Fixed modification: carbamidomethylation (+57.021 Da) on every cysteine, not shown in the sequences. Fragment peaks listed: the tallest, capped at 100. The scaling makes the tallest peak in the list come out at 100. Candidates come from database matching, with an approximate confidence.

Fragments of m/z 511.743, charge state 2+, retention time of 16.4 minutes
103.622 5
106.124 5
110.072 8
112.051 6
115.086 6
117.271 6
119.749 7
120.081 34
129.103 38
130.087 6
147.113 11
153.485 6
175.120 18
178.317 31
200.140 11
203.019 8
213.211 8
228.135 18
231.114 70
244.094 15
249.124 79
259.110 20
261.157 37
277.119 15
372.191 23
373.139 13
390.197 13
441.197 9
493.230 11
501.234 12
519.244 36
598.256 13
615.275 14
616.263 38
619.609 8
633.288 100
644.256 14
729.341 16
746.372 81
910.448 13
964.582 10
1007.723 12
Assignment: EFLNEENK
Match confidence: firm, 99%
PTMs: none; Formula: C44H67N11O17; Explained intensity: 70%; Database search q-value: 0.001; Measured neutral mass: 1021.471 Da; Stretches of unproven order: E1-F2
Ions assigned: 120.081 immonium F, 129.103 y1-H2O+, 130.087 y1-NH3+, 147.113 y1+, 200.140 int(LN-CO), 228.135 int(LN), 244.094 int(NE), 249.124 a2+, 259.110 b2-H2O+, 261.157 y2+, 277.119 b2+, 372.191 b3-H2O+, 373.139 int(NEE), 390.197 b3+, 501.234 y4-H2O+, 519.244 y4+, 615.275 b5-H2O+, 616.263 b5-NH3+, 633.288 b5+, 729.341 y6-NH3+, 746.372 y6+

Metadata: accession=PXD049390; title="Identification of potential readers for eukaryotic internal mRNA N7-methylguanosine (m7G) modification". Source species: Homo sapiens. Conditions of this sample: strain: HepG2; material: cell lysate; extract: biotinylated RNA probe streptavidin pull-down; fraction: gel band 02. The protease here was trypsin. Instrument = Orbitrap Fusion Lumos.